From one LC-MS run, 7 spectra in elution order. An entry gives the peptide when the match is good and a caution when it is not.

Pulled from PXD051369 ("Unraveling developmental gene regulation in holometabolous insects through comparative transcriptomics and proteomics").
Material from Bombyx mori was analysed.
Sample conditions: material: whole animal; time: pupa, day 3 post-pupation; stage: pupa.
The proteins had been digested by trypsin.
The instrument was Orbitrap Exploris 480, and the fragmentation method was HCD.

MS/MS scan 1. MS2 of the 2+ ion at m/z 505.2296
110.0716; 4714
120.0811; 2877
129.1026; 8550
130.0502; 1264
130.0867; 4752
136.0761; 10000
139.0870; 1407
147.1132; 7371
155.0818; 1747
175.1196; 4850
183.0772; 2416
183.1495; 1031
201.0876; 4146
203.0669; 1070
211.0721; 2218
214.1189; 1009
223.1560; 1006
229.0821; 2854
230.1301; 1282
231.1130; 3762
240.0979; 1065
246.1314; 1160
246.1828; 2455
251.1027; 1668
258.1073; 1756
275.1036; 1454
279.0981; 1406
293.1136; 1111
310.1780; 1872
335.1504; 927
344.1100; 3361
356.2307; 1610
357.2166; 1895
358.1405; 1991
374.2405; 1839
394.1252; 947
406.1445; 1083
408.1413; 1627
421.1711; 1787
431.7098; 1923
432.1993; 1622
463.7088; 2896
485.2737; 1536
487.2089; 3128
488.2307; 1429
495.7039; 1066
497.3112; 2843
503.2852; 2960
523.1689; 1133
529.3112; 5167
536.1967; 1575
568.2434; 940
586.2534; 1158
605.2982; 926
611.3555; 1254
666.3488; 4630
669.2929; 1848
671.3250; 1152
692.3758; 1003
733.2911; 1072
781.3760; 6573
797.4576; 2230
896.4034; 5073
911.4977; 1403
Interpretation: (ac)-ADDYEQVK
Probability correct: 0.85
Theoretical neutral mass: 1008.4400 Da
Bonds covered: 7 of 7
Assigned peaks: 129.1026: y(1)-H2O | 130.0867: y(1)-NH3 | 136.0761: Y immonium | 147.1132: y(1) | 201.0876: a(2) | 211.0721: b(2)-H2O | 229.0821: b(2) | 246.1828: y(2) | 344.1100: b(3) | 356.2307: y(3)-H2O | 357.2166: y(3)-NH3 | 374.2405: y(3) | 394.1252: DDY internal | 408.1413: DYE internal | 421.1711: YEQ internal | 485.2737: y(4)-H2O | 503.2852: y(4) | 523.1689: DDYE internal | 666.3488: y(5) | 781.3760: y(6) | 896.4034: y(7)

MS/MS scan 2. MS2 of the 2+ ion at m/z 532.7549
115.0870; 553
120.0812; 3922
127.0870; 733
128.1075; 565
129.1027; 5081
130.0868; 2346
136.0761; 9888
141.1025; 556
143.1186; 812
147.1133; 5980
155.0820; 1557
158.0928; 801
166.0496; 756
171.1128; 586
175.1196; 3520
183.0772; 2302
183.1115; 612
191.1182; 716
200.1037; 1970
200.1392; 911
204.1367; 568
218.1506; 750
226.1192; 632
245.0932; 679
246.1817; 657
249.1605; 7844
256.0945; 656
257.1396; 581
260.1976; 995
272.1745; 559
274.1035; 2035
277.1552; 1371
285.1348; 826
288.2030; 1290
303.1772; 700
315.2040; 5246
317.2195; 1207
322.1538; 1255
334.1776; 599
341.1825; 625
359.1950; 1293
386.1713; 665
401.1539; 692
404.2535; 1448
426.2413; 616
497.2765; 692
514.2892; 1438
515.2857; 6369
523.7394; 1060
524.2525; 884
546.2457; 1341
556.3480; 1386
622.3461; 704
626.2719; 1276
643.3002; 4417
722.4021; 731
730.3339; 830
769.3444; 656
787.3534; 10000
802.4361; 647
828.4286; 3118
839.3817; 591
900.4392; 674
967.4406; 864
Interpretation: YIGSPPNC(cam)R picked at isotope +1
Probability correct: 0.50
Not ruled out: YLGSPPNC(cam)R picked at isotope +1 (0.50)
These differ only by I and L, which have the same mass.
Assigned peaks for the leading candidate: 136.0761: Y immonium | 158.0928: y(1)-NH3 | 175.1196: y(1) | 249.1605: a(2) | 277.1552: b(2) | 322.1538: y(5)++ | 334.1776: b(3) | 523.7394: precursor-NH3++ | 546.2457: y(4) | 626.2719: y(5)-NH3 | 643.3002: y(5) | 730.3339: y(6) | 769.3444: y(7)-H2O | 787.3534: y(7) | 900.4392: y(8)

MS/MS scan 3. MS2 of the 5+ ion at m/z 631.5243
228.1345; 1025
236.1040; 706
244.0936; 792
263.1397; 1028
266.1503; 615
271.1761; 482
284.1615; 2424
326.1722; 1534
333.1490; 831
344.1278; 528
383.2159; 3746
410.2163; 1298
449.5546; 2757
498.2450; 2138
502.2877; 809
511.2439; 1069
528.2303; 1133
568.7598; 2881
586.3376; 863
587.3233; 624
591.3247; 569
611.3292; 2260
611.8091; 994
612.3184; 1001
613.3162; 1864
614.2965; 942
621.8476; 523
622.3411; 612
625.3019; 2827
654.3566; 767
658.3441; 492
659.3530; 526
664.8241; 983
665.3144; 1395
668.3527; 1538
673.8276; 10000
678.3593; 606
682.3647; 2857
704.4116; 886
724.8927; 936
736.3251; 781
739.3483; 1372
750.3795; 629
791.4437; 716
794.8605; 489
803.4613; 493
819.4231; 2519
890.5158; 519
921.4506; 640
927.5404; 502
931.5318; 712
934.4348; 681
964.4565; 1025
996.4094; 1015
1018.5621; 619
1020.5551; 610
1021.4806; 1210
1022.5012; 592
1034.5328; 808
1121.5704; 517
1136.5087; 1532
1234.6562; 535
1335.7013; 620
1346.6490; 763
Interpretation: ITSLNESPSVHGIIVQMPLDSDHAIDAHR picked at isotope +1
Probability correct: 0.98
Theoretical neutral mass: 3151.5720 Da
Bonds covered: 14 of 28
Assigned peaks: 228.1345: LN internal | 244.0936: NE internal | 284.1615: b(3)-H2O | 326.1722: PLD internal | 383.2159: y(3) | 410.2163: y(7)++ | 449.5546: y(12)+++ | 498.2450: y(4) | 511.2439: y(9)++ | 528.2303: PLDSD internal | 568.7598: y(10)++ | 591.3247: PSVHGI internal | 611.3292: y(5) | 611.8091: b(12)++ | 625.3019: y(11)++ | 658.3441: b(6) | 659.3530: b(6) iso1 | 664.8241: y(12)-H2O++ | 665.3144: y(12)-NH3++ | 668.3527: b(13)++ | 673.8276: y(12)++ | 682.3647: y(6) | 724.8927: b(14)++ | 739.3483: y(13)++ | 794.8605: y(14)-NH3++ | 819.4231: y(7) | 1021.4806: y(9) | 1136.5087: y(10) | 1335.7013: b(13) | 1346.6490: y(12)

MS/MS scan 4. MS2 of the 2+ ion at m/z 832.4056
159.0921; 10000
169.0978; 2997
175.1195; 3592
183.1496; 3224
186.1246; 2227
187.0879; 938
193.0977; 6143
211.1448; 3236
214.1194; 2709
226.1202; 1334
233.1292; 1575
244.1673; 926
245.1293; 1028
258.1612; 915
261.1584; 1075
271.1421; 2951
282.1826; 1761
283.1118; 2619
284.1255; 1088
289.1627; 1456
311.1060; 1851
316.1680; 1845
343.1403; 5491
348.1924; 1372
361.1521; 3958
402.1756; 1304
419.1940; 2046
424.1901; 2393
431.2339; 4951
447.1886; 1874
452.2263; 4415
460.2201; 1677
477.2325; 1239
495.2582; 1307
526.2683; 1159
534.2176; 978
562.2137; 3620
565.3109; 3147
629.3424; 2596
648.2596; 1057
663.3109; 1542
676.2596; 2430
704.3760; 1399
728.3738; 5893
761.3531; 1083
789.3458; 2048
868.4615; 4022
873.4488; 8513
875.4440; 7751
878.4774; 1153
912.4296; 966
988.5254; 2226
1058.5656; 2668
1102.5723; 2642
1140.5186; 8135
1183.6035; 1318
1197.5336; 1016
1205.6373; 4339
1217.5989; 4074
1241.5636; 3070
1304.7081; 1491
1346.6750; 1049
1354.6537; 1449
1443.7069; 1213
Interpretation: (cam)-YPYSDLPYIGQYK
Probability correct: 0.40
Assigned peaks: 193.0977: a(1) | 495.2582: y(4) | 868.4615: y(7) | 1183.6035: y(10) | 1346.6750: y(11) | 1354.6537: b(11) | 1443.7069: y(12)

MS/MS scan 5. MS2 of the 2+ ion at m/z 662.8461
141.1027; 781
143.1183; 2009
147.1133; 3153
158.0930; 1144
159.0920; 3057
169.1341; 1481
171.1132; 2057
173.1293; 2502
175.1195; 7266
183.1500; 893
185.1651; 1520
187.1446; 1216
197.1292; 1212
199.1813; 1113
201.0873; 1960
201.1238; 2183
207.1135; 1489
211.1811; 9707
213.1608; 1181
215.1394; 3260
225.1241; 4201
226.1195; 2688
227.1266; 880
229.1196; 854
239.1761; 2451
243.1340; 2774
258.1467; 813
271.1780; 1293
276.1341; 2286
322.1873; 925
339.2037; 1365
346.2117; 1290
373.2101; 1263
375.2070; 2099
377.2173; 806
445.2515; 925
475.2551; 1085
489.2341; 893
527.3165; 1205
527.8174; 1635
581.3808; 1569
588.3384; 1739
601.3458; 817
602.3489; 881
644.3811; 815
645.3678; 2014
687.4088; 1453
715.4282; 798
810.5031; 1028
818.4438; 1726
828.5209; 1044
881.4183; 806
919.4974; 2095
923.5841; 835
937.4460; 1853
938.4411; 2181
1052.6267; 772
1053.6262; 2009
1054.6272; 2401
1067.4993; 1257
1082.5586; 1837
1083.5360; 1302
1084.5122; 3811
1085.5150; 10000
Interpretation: (ac)-ISYTMVLEAQK
Probability correct: 0.85
Theoretical neutral mass: 1323.6744 Da
Bonds covered: 8 of 10
Assigned peaks: 147.1133: y(1) | 215.1394: a(2) | 225.1241: b(2)-H2O | 243.1340: b(2) | 258.1467: y(2)-NH3 | 346.2117: y(3) | 445.2515: TMVL internal | 475.2551: y(4) | 489.2341: b(4)-H2O | 588.3384: y(5) | 687.4088: y(6) | 818.4438: y(7) | 919.4974: y(8) | 1082.5586: y(9)

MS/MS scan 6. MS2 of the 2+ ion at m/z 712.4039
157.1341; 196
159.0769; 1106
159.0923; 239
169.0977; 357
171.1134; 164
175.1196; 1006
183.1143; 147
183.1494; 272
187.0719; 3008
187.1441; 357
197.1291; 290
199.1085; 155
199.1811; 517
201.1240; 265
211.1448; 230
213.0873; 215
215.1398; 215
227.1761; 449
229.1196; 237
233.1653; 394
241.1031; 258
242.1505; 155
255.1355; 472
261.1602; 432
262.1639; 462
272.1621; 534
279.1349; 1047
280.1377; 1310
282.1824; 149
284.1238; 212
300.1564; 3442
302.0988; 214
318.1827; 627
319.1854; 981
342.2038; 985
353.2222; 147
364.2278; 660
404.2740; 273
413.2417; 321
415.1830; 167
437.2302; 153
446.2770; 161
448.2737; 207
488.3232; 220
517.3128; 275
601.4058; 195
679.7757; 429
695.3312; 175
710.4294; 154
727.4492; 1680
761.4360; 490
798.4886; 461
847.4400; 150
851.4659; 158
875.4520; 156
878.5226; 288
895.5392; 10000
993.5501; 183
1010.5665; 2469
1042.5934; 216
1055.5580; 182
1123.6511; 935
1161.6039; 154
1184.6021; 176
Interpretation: DALLDPAPLAALSR picked at isotope +1
Probability correct: 0.99
Theoretical neutral mass: 1421.7878 Da
Bonds covered: 9 of 13
Assigned peaks: 159.0769: a(2) | 169.0977: PA internal | 175.1196: y(1) | 183.1143: LS-H2O internal | 183.1494: PL-CO internal | 187.0719: b(2) | 199.1811: LL-CO internal | 201.1240: LS internal | 211.1448: PL internal | 213.0873: DP internal | 227.1761: LL internal | 229.1196: LD internal | 272.1621: a(3) | 282.1824: APL internal | 284.1238: DPA internal | 300.1564: b(3) | 342.2038: LLD internal | 353.2222: APLA internal | 364.2278: y(7)++ | 413.2417: b(4) | 446.2770: y(4) | 448.2737: y(9)++ | 517.3128: y(5) | 727.4492: y(7) | 798.4886: y(8) | 895.5392: y(9) | 1010.5665: y(10) | 1123.6511: y(11)

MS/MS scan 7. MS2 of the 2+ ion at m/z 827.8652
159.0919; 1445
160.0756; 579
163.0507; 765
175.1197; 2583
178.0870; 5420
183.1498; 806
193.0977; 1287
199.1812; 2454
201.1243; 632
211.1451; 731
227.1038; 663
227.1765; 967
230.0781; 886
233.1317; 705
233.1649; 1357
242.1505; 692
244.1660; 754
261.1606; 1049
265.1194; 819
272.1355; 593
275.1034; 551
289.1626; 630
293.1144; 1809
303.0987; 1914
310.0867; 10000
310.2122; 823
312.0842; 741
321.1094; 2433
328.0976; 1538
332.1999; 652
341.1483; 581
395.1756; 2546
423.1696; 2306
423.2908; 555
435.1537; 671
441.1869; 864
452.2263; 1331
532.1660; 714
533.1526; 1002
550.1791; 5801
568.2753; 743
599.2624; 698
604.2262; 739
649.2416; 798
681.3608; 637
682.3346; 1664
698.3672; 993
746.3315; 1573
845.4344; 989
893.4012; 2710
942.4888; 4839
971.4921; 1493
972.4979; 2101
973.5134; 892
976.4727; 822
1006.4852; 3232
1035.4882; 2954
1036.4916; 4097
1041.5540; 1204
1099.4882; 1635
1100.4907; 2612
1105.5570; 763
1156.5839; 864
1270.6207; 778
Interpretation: (ac)-YDNDVLFFM(ox)YNR
Probability correct: 0.85
Theoretical neutral mass: 1653.7133 Da
Bonds covered: 10 of 11
Assigned peaks: 175.1197: y(1) | 178.0870: a(1) | 272.1355: y(2)-NH3 | 289.1626: y(2) | 293.1144: a(2) | 303.0987: b(2)-H2O | 321.1094: b(2) | 435.1537: b(3) | 452.2263: y(3) | 532.1660: b(4)-H2O | 533.1526: b(4)-NH3 | 550.1791: b(4) | 599.2624: y(4) | 682.3346: y(5)-CH4SO | 746.3315: y(5) | 893.4012: y(6) | 942.4888: y(7)-CH4SO | 1006.4852: y(7) | 1041.5540: y(8)-CH4SO | 1105.5570: y(8) | 1156.5839: y(9)-CH4SO | 1270.6207: y(10)-CH4SO